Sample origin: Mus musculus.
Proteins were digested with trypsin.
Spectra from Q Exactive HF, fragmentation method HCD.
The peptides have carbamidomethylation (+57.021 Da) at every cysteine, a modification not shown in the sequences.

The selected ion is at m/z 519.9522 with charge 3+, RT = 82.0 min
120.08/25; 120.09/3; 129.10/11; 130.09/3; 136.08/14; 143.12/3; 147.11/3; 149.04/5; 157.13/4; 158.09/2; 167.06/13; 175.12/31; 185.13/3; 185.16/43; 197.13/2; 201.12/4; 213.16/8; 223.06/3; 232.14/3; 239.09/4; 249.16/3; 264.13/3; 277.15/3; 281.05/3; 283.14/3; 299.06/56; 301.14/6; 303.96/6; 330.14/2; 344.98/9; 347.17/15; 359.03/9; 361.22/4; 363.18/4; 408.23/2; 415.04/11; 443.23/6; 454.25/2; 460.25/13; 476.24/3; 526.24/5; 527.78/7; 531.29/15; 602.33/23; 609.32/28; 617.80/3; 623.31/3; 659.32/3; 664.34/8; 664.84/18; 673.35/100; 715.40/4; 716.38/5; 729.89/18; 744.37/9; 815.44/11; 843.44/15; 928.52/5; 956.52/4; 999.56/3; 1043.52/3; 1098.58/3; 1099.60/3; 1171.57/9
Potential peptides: no confident match